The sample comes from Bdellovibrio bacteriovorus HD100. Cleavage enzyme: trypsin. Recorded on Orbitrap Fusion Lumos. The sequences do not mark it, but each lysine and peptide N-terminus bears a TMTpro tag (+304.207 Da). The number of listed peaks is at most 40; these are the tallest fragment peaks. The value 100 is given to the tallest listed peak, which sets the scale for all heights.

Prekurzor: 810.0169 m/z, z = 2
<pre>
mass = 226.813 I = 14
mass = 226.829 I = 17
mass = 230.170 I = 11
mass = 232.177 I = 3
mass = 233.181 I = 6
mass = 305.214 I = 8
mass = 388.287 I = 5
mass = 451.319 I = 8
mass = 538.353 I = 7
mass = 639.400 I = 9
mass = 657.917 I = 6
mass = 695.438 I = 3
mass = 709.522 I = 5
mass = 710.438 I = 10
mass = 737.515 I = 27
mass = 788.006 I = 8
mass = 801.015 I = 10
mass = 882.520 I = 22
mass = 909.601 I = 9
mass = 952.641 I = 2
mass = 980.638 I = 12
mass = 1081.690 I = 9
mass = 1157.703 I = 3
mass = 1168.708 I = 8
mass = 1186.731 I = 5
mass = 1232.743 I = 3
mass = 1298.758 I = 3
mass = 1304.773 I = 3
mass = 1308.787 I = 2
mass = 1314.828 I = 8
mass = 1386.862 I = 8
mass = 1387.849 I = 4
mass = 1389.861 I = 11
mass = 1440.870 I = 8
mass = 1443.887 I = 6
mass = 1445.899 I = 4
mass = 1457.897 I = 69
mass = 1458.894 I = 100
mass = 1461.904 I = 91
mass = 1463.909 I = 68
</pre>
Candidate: KATATSK (confidence 0.99)
Mods: only the fixed ones; Theoretical neutral mass: 1618.0235 Da; Precursor error: -2.7 ppm; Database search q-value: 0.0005; Protein: Small ribosomal subunit protein bS1 (rpsA, Q6MP05); Residues: 570-576; Protein's organism: Bdellovibrio bacteriovorus; Residues the ladder does not order: A2-T3
Peak annotations: 737.52 b1 | 882.52 y6 | 980.64 b4 | 710.44 y4 | 801.02 precursor-H2O^2 | 909.60 b3 | 639.40 y3 | 1081.69 b5 | 1168.71 b6 | 305.21 tag ion | 451.32 y1 | 538.35 y2 | 709.52 a1 | 952.64 a4